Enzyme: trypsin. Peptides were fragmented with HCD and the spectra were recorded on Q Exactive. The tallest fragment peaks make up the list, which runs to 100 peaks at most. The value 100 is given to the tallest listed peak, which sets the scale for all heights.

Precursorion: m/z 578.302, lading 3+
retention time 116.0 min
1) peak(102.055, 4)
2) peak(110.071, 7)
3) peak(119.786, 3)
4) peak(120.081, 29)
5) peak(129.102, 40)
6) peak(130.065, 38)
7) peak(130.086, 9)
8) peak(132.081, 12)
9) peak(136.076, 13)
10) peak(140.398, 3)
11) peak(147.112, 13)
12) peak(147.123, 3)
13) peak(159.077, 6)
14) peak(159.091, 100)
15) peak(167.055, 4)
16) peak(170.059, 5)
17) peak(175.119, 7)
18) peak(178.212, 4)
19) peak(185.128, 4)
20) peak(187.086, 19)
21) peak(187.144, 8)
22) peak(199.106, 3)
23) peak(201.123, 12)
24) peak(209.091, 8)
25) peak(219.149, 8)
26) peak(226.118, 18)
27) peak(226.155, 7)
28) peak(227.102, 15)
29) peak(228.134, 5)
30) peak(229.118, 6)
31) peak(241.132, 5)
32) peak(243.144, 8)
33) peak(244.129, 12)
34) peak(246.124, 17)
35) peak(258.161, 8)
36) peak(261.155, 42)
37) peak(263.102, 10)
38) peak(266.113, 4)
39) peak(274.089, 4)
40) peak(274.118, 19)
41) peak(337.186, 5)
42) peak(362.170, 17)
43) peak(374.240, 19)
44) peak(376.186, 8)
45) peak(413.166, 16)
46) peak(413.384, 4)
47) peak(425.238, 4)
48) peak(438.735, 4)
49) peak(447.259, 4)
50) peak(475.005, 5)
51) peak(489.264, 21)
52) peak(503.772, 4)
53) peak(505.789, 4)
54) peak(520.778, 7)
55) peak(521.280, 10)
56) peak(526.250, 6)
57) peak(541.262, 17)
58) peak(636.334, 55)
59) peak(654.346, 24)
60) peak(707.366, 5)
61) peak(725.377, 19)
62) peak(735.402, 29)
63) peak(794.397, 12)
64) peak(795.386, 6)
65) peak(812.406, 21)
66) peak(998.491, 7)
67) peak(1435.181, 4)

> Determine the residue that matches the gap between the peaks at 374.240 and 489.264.
gap=115.024; residue=aspartate (D); residue mass=115.027

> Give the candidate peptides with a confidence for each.
- KPEGEIASWVFDINK [firm]

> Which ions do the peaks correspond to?
102.055 → E immonium
120.081 → F immonium
129.102 → y1-H2O
130.086 → y1-NH3
147.112 → y1
159.077 → internal AS
159.091 → W immonium
185.128 → internal IA
199.106 → internal PE-CO
201.123 → internal DI-CO
209.091 → internal PE-H2O
226.155 → b2
227.102 → internal PE
228.134 → internal IN
229.118 → internal DI
243.144 → y2-H2O
244.129 → y2-NH3
246.124 → internal SW-CO
261.155 → y2
263.102 → internal FD
274.118 → internal SW
337.186 → b3-H2O
362.170 → internal VFD
374.240 → y3
376.186 → internal FDI
413.166 → internal PEGE
489.264 → y4
526.250 → internal PEGEI
541.262 → b5
636.334 → y5
654.346 → b6
707.366 → b7-H2O
725.377 → b7
735.402 → y6
794.397 → b8-H2O
795.386 → b8-NH3
812.406 → b8
998.491 → b9